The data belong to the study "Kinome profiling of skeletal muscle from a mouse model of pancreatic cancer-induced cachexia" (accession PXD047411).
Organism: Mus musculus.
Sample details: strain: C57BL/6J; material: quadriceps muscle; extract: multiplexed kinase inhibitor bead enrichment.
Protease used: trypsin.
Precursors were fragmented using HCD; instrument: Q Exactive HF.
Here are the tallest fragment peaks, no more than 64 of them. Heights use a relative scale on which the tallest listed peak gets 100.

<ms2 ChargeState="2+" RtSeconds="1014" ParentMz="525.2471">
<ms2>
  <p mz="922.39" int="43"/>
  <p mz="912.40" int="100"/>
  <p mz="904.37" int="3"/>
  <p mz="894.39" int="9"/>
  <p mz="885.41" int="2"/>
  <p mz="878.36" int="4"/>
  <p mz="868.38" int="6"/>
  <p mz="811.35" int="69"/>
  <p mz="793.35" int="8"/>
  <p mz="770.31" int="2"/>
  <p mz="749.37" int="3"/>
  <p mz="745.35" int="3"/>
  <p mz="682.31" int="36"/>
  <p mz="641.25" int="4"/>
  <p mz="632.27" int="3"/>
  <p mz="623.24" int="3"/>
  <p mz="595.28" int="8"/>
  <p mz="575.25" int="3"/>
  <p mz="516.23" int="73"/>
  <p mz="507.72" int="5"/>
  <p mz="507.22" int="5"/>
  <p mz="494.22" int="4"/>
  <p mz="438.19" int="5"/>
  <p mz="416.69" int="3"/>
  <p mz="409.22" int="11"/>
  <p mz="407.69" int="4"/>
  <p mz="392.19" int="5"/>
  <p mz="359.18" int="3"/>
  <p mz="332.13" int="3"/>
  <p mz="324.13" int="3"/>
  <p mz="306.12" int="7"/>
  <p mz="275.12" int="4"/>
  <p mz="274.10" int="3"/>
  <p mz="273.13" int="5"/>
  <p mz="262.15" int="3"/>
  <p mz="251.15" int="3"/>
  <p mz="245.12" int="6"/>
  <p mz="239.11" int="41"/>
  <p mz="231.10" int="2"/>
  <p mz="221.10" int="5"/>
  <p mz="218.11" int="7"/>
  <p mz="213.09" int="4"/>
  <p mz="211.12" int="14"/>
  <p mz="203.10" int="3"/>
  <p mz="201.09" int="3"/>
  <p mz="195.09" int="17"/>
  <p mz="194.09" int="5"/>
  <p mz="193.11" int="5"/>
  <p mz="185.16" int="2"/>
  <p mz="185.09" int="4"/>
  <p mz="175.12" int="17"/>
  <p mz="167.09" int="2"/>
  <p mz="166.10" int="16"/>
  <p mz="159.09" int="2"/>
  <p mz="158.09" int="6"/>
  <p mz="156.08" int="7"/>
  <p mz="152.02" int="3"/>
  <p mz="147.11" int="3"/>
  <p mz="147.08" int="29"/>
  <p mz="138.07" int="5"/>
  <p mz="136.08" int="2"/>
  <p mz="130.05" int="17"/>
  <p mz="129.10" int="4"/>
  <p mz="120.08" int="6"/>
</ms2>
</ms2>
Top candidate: NWHHGLSAQ
Confidence in the match: high, 90%
Competing matches: none found
PTMs: none | Molecular formula: C46H64N16O13 | Mass error: -4.0 ppm | Explained intensity: 14% | Taxon: Mus musculus | Measured neutral mass: 1048.480 Da | Residues whose order the peaks leave open: N1-W2
Labelled peaks: {"y1-NH3": 130.05, "y1": 147.08, "imm. W": 159.09, "y2-NH3": 201.09, "y2": 218.11, "a2": 273.13, "b7-H2O(2+)": 407.69, "b7(2+)": 416.69, "b3": 438.19, "b4": 575.25, "y6-NH3": 595.28, "b5": 632.27, "b6": 745.35, "y7": 749.37, "b8-H2O": 885.41}